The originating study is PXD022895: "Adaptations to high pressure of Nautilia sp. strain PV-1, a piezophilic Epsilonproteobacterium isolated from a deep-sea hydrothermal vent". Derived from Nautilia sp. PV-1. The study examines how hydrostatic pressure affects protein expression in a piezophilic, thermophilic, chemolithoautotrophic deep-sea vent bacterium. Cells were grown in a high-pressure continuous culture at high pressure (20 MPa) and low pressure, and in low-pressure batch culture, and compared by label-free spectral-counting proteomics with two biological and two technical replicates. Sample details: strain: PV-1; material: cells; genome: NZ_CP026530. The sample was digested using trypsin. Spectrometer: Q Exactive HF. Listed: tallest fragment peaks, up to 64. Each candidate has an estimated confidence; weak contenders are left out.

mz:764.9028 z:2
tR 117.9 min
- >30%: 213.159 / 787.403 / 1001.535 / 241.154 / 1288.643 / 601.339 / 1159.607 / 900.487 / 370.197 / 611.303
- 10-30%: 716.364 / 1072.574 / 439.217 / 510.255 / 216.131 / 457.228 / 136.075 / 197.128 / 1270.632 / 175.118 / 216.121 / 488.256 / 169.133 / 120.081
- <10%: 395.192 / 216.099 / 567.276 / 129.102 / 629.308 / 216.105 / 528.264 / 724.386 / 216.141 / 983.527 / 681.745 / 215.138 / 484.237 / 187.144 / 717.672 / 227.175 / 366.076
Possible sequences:
1. [Delta:H(2)C(2)]-TLESATLADLGQAGR (confidence 70%)
Precursor neutral mass: 1527.791 Da
Interpreted peaks: 213.159: a2, 787.403: y8, 1001.535: y10, 241.154: b2, 1288.643: y13, 601.339: y6, 1159.607: y12, 900.487: y9, 370.197: b3, 611.303: b6-H2O, 716.364: y7, 1072.574: y11, 439.217: b4-H2O, 510.255: b5-H2O, 457.228: b4, 197.128: internal-TL-H2O, 1270.632: y13-H2O, 175.118: y1, 488.256: y5, 629.308: b6, 528.264: b5, 724.386: b7-H2O, 983.527: y10-H2O, 215.138: internal-TL, 187.144: internal-TL-CO